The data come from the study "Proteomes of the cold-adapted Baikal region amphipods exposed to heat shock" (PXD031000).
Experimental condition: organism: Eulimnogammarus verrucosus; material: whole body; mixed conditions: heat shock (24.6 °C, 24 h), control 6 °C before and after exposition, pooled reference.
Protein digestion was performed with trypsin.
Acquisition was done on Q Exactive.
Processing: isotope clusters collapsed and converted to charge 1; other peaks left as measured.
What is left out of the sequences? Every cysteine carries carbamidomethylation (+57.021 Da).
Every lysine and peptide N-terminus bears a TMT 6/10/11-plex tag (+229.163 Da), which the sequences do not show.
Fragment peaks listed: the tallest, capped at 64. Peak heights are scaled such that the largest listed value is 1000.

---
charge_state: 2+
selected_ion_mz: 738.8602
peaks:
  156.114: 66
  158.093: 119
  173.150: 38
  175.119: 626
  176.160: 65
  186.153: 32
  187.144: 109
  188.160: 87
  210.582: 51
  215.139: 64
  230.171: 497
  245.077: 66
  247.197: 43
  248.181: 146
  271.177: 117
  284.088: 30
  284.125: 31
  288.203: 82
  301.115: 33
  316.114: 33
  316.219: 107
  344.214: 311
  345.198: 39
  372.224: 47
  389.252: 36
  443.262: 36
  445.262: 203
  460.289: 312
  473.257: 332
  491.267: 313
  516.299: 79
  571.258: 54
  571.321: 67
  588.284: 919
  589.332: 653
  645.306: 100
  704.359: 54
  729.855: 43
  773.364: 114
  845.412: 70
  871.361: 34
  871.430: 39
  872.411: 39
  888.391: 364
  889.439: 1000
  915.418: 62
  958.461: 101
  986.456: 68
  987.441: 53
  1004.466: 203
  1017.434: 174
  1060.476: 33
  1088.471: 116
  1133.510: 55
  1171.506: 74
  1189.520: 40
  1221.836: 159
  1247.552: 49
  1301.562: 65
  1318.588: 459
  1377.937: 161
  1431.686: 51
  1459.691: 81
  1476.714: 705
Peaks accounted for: y(1) = 175.119; y(2) = 288.203; y(3) = 389.252; y(4) = 460.289; y(5) = 589.332; y(6) = 704.359; y(8) = 889.439; y(9) = 1004.466; y(10) = 1133.510; b(1) = 344.214; b(2) = 473.257; b(3) = 588.284; b(4) = 645.306; b(5) = 773.364; b(6) = 888.391; b(7) = 1017.434; b(8) = 1088.471; b(9) = 1189.520; y(1)-NH3 = 158.093; y(2)-NH3 = 271.177; y(3)-NH3 = 372.224; y(4)-NH3 = 443.262; y(5)-H2O = 571.321; y(8)-H2O = 871.430; y(8)-NH3 = 872.411; y(9)-H2O = 986.456; y(9)-NH3 = 987.441; b(3)-NH3 = 571.258; b(6)-NH3 = 871.361; b(9)-H2O = 1171.506; a(1) = 316.219; a(2) = 445.262; a(8) = 1060.476; precursor-H2O++ = 729.855; precursor = 1476.714; internal-TL-CO = 187.144; internal-TL = 215.139; internal-EN(+0.98) = 245.077; internal-N(+0.98)GQ = 301.115; internal-DEA = 316.114; tag ion = 230.171
Leading candidate: NEN(+0.98)GQDEATLR
Assignment confidence: 99%
Next best: none in contention
Mods: deamidation on N3
Molecular formula: C56[13C]4H98N17[15N]O25
Mass error: +0.2 ppm
Backbone bonds with an ion: 10 of 10
Precursor neutral mass: 1475.706 Da